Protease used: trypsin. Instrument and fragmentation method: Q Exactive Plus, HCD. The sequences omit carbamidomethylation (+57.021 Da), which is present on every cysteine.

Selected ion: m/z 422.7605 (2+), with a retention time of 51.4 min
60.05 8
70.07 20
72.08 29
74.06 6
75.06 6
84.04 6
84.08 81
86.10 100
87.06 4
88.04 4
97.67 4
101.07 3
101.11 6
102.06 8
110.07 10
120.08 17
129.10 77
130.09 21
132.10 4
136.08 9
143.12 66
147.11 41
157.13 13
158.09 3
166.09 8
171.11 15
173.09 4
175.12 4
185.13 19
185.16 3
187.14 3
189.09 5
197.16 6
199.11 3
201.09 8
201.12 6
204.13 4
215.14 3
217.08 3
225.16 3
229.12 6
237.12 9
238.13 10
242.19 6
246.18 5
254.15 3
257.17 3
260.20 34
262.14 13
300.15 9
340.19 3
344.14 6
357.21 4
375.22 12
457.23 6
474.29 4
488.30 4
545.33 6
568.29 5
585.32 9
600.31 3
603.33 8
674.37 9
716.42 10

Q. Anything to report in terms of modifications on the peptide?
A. Yes. What should be reported: deamidation on N5.

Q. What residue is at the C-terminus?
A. That is lysine (K).

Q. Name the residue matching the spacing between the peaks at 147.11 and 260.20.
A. A difference of 113.09 is observed; it matches leucine or isoleucine (L/I), residue mass 113.08.

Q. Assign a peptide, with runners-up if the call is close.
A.
#1 KLDLN[+0.9840]LK, 0.98

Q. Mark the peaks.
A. 84.08 imm(K-NH3), 86.10 imm(L/I), 88.04 imm(D), 101.11 a1, 129.10 y1-H2O, 130.09 y1-NH3, 147.11 y1, 225.16 b2-NH3, 242.19 b2, 260.20 y2, 340.19 b3-NH3, 344.14 DLN[+0.9840] internal, 357.21 b3, 375.22 y3, 457.23 LDLN[+0.9840] internal, 488.30 y4, 568.29 b5-NH3, 585.32 b5, 603.33 y5, 716.42 y6